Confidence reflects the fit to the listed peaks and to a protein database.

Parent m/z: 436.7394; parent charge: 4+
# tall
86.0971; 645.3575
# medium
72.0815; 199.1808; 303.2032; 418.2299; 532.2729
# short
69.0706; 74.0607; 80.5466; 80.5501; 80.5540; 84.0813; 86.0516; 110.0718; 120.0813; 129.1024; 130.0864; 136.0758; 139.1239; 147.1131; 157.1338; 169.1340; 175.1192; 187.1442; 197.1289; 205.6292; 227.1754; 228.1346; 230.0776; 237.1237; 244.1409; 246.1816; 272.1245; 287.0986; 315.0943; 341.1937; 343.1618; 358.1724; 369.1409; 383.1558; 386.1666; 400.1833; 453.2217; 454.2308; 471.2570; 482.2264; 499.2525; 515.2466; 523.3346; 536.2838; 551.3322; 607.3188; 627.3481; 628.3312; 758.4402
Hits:
- SRPPIVTIMGHVDHGK, fairly high
Modified residues: none
Calculated mass: 1742.9250 Da
Intensity explained: 36%
Cleavages seen: 4 of 15
From protein: Translation initiation factor IF-2 (infB, A0AAE6IRQ9)
Residues: 380-395
Observed mass: 1742.928 Da
Residues the ladder does not order: S1-R2, P4-I5, V6-G15
Marked peaks:
y1	147.1131
y1^2+	74.0607
b2	244.1409
b3	341.1937
b5	551.3322
y1-H2O	129.1024
y1-NH3	130.0864
a5	523.3346
V immonium	72.0815
K-NH3 immonium	84.0813
L/I immonium	86.0971
H immonium	110.0718

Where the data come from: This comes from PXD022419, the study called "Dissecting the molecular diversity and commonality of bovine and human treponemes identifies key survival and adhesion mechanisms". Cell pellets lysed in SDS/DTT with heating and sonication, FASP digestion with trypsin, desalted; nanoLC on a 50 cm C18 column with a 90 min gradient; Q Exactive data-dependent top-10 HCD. The sample: organism: Treponema phagedenis; material: cell pellet. Peptides were produced with trypsin as the protease. The mass spectrometer used for acquisition was Q Exactive.